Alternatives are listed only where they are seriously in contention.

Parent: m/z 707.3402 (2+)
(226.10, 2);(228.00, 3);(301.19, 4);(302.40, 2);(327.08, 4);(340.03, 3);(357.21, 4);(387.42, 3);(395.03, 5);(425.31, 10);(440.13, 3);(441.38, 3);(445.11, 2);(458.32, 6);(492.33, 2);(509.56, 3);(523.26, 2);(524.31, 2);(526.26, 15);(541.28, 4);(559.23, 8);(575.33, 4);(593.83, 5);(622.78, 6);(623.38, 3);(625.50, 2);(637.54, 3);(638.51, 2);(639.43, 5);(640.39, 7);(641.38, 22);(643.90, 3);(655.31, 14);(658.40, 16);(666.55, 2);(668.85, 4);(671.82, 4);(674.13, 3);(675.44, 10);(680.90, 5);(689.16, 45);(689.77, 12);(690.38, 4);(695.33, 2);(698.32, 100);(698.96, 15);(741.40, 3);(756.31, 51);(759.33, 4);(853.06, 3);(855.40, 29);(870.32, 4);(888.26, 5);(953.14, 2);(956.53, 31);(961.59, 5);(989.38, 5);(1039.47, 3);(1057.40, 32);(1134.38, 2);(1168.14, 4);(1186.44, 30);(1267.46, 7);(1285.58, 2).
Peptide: LNETTVTETYDK - 0.99
Precursor mass error: -0.9 ppm | Bonds covered: 9 of 11 | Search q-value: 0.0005 | Protein match: Listeria/Bacterioides repeat-containing protein (SAMN02745229_03511, A0A1M6DFM6) | Position in protein: 1255-1266 | Observed mass: 1412.666 Da
Peak labels: 425.31 y3 | 526.26 y4 | 655.31 y5 | 756.31 y6 | 855.40 y7 | 956.53 y8 | 1057.40 y9 | 1186.44 y10 | 593.83 y10²⁺ | 228.00 b2 | 357.21 b3 | 458.32 b4 | 559.23 b5 | 658.40 b6 | 759.33 b7 | 989.38 b9 | 1267.46 b11 | 1039.47 y9-H2O | 340.03 b3-NH3 | 440.13 b4-H2O | 541.28 b5-H2O | 640.39 b6-H2O | 641.38 b6-NH3 | 741.40 b7-H2O | 870.32 b8-H2O | 1134.38 b10-H2O | 698.32 prec-H2O²⁺

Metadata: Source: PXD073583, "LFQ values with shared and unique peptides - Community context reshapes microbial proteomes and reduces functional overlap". The sample: medium: YCFA medium. Digestion was done with trypsin. Method used for fragmentation: CID. Fragment masses are of low resolution, good to about 0.5 m/z.